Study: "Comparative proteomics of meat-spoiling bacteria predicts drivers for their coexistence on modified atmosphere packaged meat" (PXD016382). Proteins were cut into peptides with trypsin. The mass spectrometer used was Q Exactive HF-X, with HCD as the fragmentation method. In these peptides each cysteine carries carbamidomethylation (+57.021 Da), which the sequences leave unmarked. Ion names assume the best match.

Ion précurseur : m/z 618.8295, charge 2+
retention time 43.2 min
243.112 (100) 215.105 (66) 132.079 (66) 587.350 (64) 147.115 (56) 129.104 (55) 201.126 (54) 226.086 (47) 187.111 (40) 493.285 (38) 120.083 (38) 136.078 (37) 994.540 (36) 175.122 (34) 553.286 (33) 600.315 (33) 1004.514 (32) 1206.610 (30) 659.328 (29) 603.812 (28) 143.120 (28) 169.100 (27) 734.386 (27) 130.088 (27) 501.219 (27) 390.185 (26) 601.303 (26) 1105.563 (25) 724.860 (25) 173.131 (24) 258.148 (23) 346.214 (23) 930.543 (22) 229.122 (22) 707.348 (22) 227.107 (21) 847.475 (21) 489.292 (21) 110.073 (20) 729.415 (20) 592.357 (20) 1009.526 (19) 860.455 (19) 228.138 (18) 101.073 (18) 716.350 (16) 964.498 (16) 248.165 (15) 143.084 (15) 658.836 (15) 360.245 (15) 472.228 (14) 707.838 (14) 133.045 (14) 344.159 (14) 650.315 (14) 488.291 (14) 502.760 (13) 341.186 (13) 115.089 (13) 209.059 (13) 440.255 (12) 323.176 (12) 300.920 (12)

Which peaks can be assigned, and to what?
b2 = 243.112; y5 = 587.350; y1 = 147.115; y1-18 = 129.104; b2-17 = 226.086; imm(F) = 120.083; y8 = 994.540; y6 = 734.386; y1-17 = 130.088; b3 = 390.185; y8-64 = 930.543; y7 = 847.475; imm(Q) = 101.073; y2 = 248.165

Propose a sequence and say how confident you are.
- NQFIM[+15.9949]PEITK (0.99)

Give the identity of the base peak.
That's b2 at m/z 243.112, in other words the first 2 residues (NQ), charge 1+.

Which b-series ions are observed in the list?
b2 and b3.

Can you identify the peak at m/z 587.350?
The ion observed at m/z 587.350 is y5. It represents the last 5 residues (PEITK), charge 1+.

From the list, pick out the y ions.
y1, y2, y5, y6, y7 and y8.